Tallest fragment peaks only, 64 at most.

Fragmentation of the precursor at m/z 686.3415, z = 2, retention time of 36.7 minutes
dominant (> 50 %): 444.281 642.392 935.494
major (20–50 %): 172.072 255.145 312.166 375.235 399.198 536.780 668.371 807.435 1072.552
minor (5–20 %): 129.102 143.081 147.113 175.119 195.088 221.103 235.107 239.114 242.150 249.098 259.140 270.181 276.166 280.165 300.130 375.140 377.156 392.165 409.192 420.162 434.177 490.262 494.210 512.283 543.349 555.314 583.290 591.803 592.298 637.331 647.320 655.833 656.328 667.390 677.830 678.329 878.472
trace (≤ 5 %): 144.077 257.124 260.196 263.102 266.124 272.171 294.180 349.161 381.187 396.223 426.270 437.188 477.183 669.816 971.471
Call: [+43.0058]-QQHGAGLFDVTR
Assignment confidence: very strong
Modified residues: carbamylation on the N-terminus
Elemental formula: C58H90N20O19
Calculated monoisotopic mass: 1370.6691 Da
Precursor error: -0.5 ppm
Backbone bonds with an ion: 10 of 11
Source protein: Tripeptidyl-peptidase 1 (TPP1, O14773)
Protein positions: 509-520
Taxon: Homo sapiens
Residues whose order the peaks leave open: G6-L7
Peak assignments:
- 175.119: y1
- 276.166: y2
- 375.235: y3
- 490.262: y4
- 637.331: y5
- 807.435: y7
- 878.472: y8
- 935.494: y9
- 1072.552: y10
- 536.780: y10++
- 172.072: b1
- 300.130: b2
- 437.188: b3
- 494.210: b4
- 259.140: y2-NH3
- 591.803: y11-H2O++
- 592.298: y11-NH3++
- 420.162: b3-NH3
- 477.183: b4-NH3
- 144.077: a1
- 409.192: a3
- 677.830: parent-NH3++
- 195.088: internal-HG
- 235.107: internal-FD-CO
- 242.150: internal-AGL
- 263.102: internal-FD
- 266.124: internal-QH
- 678.329: parent-NH3++ isotope

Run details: The sample comes from Homo sapiens. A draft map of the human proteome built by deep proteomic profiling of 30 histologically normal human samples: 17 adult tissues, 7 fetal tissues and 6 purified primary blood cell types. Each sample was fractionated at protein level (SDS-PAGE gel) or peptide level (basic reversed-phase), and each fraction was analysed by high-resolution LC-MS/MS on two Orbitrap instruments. Recorded for this sample: clinical group: histologically normal; time: adult; material: monocytes; extract: basic reversed-phase peptide fractionation; method: basic reversed-phase fractionation, LTQ Orbitrap Elite; fraction: 10. Tandem mass spectra were obtained by HCD.